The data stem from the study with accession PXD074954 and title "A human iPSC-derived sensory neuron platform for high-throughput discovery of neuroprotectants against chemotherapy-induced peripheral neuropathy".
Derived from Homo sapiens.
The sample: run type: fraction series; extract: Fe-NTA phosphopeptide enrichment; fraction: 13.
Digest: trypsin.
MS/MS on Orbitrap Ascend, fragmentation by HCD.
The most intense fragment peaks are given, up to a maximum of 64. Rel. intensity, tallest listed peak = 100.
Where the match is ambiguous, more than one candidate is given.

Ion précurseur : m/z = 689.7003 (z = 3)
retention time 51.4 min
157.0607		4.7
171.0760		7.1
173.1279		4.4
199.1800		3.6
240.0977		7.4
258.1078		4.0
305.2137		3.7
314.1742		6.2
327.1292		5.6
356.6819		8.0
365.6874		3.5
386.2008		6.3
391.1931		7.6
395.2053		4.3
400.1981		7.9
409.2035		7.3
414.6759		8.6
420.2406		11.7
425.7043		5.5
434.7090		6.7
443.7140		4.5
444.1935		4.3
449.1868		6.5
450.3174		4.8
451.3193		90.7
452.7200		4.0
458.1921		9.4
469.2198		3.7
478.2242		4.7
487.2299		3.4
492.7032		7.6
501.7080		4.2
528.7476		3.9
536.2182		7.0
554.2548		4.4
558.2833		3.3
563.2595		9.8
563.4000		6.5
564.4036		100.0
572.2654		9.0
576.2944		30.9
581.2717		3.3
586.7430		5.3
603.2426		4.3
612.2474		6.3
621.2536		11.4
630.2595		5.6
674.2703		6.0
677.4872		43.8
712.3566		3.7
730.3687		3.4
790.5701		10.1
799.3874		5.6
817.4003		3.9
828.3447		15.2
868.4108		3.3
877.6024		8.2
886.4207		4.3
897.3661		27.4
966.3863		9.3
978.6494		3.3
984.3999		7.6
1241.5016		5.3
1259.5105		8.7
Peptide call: [TMTpro]-DSS[Phospho]PGSSSTSLLIK[TMTpro] - 80%; else [TMTpro]-DS[Phospho]SPGSSSTSLLIK[TMTpro] - 15%
Source protein: M-phase phosphoprotein 9 (MPHOSPH9, Q99550)
Observed mass: 2066.079 Da
Annotation (best match):
157.0607		4.7 [?]
171.0760		7.1 [?]
173.1279		4.4 [?]
199.1800		3.6 [?]
240.0977		7.4 [?]
258.1078		4.0 [?]
305.2137		3.7 [intact tag]
314.1742		6.2 [?]
327.1292		5.6 [?]
356.6819		8.0 [?]
365.6874		3.5 [?]
386.2008		6.3 [?]
391.1931		7.6 [?]
395.2053		4.3 [?]
400.1981		7.9 [?]
409.2035		7.3 [?]
414.6759		8.6 [?]
420.2406		11.7 [b_1]
425.7043		5.5 [?]
434.7090		6.7 [?]
443.7140		4.5 [?]
444.1935		4.3 [?]
449.1868		6.5 [?]
450.3174		4.8 [?]
451.3193		90.7 [y_1]
452.7200		4.0 [?]
458.1921		9.4 [?]
469.2198		3.7 [?]
478.2242		4.7 [?]
487.2299		3.4 [?]
492.7032		7.6 [?]
501.7080		4.2 [?]
528.7476		3.9 [?]
536.2182		7.0 [?]
554.2548		4.4 [?]
558.2833		3.3 [?]
563.2595		9.8 [?]
563.4000		6.5 [?]
564.4036		100.0 [y_2]
572.2654		9.0 [?]
576.2944		30.9 [b_3-H3PO4]
581.2717		3.3 [?]
586.7430		5.3 [?]
603.2426		4.3 [?]
612.2474		6.3 [?]
621.2536		11.4 [?]
630.2595		5.6 [?]
674.2703		6.0 [b_3]
677.4872		43.8 [y_3]
712.3566		3.7 [?]
730.3687		3.4 [b_5-H3PO4]
790.5701		10.1 [y_4]
799.3874		5.6 [?]
817.4003		3.9 [b_6-H3PO4]
828.3447		15.2 [b_5]
868.4108		3.3 [?]
877.6024		8.2 [y_5]
886.4207		4.3 [?]
897.3661		27.4 [b_6-H2O]
966.3863		9.3 [?]
978.6494		3.3 [y_6]
984.3999		7.6 [b_7-H2O]
1241.5016		5.3 [?]
1259.5105		8.7 [b_10-H2O]